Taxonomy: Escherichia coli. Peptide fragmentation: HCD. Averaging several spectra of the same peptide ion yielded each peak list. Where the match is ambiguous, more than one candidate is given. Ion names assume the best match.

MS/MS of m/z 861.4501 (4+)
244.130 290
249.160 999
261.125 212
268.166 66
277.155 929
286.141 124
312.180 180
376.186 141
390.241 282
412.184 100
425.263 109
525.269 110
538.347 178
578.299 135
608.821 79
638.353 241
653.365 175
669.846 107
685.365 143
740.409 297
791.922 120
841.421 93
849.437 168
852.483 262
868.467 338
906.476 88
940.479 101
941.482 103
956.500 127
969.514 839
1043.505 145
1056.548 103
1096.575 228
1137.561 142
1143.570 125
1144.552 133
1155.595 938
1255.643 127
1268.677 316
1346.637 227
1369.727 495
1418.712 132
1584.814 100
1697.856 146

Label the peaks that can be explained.
312.180 y2 +HR, 425.263 y3 +L, 538.347 y4 +L, 740.409 y6 +SD, 868.467 y7 +Q, 969.514 y8 +T, 1155.595 y9 +W, 578.299 y9++, 1268.677 y10 +L, 1369.727 y11 +T, 685.365 y11++, 791.922 y14++ +GGV, 1697.856 y15 +D, 849.437 y15++, 956.500 y17++ +TI, 277.155 b2 +IY, 390.241 b3 +L, 608.821 b10++, 1418.712 b12 +MA, 249.160 a2, 286.141 int(IDG)

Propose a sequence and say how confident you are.
IYLVDQNDRVMALTIDGGVTLWTQSDLLHR
Probability correct: 99%

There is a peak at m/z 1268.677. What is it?
m/z 1268.677 is labelled y10, which refers to the last 10 residues (LWTQSDLLHR), charge 1+.

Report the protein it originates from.
Outer membrane protein assembly factor BamB (bamB, P77774), residues 296 to 325.